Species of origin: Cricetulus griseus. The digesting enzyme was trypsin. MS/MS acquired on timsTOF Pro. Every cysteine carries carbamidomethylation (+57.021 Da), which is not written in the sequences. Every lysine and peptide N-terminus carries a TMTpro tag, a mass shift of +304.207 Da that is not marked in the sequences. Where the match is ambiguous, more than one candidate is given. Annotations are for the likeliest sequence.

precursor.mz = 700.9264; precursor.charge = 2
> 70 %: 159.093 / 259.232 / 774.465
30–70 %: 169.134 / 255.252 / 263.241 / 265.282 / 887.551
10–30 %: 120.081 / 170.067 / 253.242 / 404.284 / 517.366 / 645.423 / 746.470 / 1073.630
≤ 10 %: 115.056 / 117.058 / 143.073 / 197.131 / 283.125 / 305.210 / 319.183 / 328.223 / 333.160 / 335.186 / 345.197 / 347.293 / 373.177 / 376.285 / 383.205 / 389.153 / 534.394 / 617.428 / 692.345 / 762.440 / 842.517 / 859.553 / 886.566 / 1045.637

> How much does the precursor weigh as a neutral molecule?
Subtract 1.00728 from the m/z and multiply the result by 2: 1399.838 Da.

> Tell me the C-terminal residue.
Leucine or isoleucine, symbol L/I.

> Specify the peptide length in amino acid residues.
The peptide has 9 residues.

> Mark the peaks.
y3 +PVL (328.223), b1 +V (404.284), b2 +I (517.366), b3 +Q (645.423), b4 +E (774.465), b5 +I (887.551), b6 +W (1073.630), a1 (376.285), a3 (617.428), a4 (746.470), a5 (859.553), a6 (1045.637), int. WPV (383.205), imm(W) (159.093)

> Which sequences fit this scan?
{"VIQEIWPVL": "90%", "VLQEIWPVL": "5%"}
I/L variants: identical fragment masses.